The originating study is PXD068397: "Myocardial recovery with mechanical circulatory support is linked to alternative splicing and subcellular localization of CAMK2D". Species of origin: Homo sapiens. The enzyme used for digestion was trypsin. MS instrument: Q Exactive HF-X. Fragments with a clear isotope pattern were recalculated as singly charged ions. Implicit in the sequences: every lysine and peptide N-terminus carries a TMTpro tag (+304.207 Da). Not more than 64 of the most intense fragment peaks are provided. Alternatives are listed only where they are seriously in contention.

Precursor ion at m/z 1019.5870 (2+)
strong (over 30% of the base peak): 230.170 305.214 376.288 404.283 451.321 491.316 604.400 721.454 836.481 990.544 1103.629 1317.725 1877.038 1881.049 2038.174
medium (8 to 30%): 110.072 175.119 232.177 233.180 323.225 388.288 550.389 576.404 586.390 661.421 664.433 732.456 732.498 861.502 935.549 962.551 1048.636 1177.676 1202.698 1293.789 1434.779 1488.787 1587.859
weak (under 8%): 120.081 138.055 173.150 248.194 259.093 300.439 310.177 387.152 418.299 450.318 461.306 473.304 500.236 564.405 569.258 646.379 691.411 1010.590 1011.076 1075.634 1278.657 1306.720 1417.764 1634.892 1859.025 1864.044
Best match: VSIGAEEIVDGNVK - 0.99
PTMs: only the fixed ones | Error: -0.4 ppm | Bonds covered: 13 of 13 | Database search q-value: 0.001 | Measured neutral mass: 2037.159 Da | Peptide ends: one end was not made by the enzyme | Stretches of unproven order: none
Fragment assignments: 259.093 = int. EE | 305.214 = tag ion | 376.288 = a1+ | 387.152 = int. GAEE | 404.283 = b1+ | 451.321 = y1+ | 473.304 = b2-H2O+ | 491.316 = b2+ | 550.389 = y2+ | 576.404 = a3+ | 586.390 = b3-H2O+ | 604.400 = b3+ | 661.421 = b4+ | 664.433 = y3+ | 721.454 = y4+ | 732.456 = b5+ | 836.481 = y5+ | 861.502 = b6+ | 935.549 = y6+ | 962.551 = a7+ | 990.544 = b7+ | 1010.590 = p-H2O++ | 1011.076 = p-NH3++ | 1048.636 = y7+ | 1075.634 = a8+ | 1103.629 = b8+ | 1177.676 = y8+ | 1202.698 = b9+ | 1306.720 = y9+ | 1317.725 = b10+ | 1417.764 = y11-NH3+ | 1434.779 = y11+ | 1488.787 = b12+ | 1587.859 = b13+ | 1634.892 = y13+ | 2038.174 = p+